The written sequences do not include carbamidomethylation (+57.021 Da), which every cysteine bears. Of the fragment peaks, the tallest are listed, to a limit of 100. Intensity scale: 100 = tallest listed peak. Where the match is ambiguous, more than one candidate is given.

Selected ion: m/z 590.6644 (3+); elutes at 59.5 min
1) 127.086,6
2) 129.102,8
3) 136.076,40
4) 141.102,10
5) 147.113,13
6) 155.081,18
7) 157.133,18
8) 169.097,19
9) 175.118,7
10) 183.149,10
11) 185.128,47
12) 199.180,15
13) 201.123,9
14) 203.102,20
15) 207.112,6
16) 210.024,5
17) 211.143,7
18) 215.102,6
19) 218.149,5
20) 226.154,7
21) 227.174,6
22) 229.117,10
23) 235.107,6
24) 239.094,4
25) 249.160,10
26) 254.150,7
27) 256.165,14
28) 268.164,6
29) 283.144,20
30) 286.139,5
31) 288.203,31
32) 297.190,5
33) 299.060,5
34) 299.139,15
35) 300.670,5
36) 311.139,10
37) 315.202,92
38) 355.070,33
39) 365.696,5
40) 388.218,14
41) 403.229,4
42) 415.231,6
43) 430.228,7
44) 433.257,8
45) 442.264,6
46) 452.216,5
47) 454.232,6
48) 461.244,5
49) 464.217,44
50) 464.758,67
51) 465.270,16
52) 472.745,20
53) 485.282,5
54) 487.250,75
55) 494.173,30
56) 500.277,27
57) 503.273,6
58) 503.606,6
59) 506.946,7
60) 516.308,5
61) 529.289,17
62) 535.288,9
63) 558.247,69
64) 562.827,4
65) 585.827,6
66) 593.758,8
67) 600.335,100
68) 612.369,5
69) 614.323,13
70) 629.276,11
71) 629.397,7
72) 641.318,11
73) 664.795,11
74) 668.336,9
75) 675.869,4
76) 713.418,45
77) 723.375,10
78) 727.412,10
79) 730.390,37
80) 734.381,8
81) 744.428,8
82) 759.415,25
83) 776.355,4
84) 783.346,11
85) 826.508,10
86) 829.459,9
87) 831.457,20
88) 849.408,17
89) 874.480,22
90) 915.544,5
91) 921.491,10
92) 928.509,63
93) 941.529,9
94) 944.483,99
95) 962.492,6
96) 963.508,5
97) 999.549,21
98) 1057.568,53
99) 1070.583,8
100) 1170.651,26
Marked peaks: 129.10 [y1-H2O] | 136.08 [imm Y] | 141.10 [int. PA-CO] | 147.11 [y1] | 169.10 [int. PA] | 199.18 [int. LL-CO] | 201.12 [y2-NH3] | 215.10 [int. VD] | 218.15 [y2] | 227.17 [int. LL] | 229.12 [int. EV] | 249.16 [a2] | 286.14 [int. IGD] | 297.19 [y3-H2O] | 300.67 [y6++] | 315.20 [y3] | 365.70 [b6++] | 415.23 [b7++] | 430.23 [y4] | 433.26 [b3] | 472.75 [b8++] | 487.25 [y5] | 529.29 [b9++] | 585.83 [b10++] | 600.34 [y6] | 713.42 [y7] | 730.39 [b6] | 826.51 [y8] | 829.46 [b7] | 941.53 [y9] | 944.48 [b8] | 1057.57 [b9] | 1170.65 [b10]
ID: YLRPAEVDLLIGDPAK - 99%
Modifications: none
Molecular formula: C81H132N20O24
Calculated mass: 1768.9723 Da
Bonds covered: 11 of 15
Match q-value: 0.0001
Protein match: GDP-mannose 4,6-dehydratase (rfbD, P72586)
Position in protein: 288-303
Order taken from the database: Y1-R3, P4-E6
Another precursor seems to contribute: ITQVIGPVIDAQFPSGK (3+), giving 388.22 [y4] | 442.26 [b4] | 535.29 [y5] | 612.37 [b6] | 734.38 [y7] | 849.41 [y8] | 962.49 [y9]

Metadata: Sample from Synechocystis sp. PCC 6803 substr. GT-S. Conditions of this sample: treatment: BS3 chemical cross-linking. Digestion was done with trypsin. Run on Q Exactive HF.